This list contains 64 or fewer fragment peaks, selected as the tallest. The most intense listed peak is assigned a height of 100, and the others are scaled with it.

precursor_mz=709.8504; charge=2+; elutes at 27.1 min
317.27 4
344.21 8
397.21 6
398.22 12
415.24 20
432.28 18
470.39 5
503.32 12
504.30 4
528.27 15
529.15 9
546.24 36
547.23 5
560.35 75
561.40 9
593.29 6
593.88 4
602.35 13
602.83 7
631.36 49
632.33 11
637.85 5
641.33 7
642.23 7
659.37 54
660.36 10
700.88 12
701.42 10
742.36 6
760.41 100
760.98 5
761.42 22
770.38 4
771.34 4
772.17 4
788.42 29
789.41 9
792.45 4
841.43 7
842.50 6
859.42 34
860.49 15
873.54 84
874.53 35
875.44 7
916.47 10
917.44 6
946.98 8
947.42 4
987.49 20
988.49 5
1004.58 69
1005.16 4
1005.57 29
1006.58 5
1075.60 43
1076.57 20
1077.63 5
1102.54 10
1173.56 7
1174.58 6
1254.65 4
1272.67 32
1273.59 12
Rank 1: SGAQAMIEAGADAVK (99%)
Modified residues: none | Molecular formula: C58H99N17O22S | Bonds covered: 13 of 14 | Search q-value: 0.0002 | Residues whose order the peaks leave open: S1-G2
Interpreted peaks: y3 (317.27); b4 (344.21); b5-H2O (397.21); b5-NH3 (398.22); b5 (415.24); y4 (432.28); y5 (503.32); y5+i (504.30); b6-H2O (528.27); b6 (546.24); b6+i (547.23); y6 (560.35); y6+i (561.40); y12²⁺ (602.35); y7 (631.36); y7+i (632.33); y13²⁺ (637.85); b7-H2O (641.33); b7 (659.37); b7+i (660.36); p-H2O²⁺ (700.88); y8-H2O (742.36); y8 (760.41); b8-H2O (770.38); b8-NH3 (771.34); b8 (788.42); b8+i (789.41); b9-H2O (841.43); b9 (859.42); b9+i (860.49); y9 (873.54); y9+i (874.53); b10 (916.47); b10+i (917.44); b11 (987.49); b11+i (988.49); y10 (1004.58); y11 (1075.60); y11+i (1076.57); b12 (1102.54); b13 (1173.56); b13+i (1174.58); b14-H2O (1254.65); b14 (1272.67); b14+i (1273.59)

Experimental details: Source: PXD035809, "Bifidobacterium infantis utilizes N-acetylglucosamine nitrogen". Species listed for the study: Bifidobacterium longum subsp. infantis and Bifidobacterium longum subsp. infantis ATCC 15697 = JCM 1222 = DSM 20088. Protease used: trypsin. Which instrument? Orbitrap Fusion. MS2 resolution: low (0.5 m/z tolerance).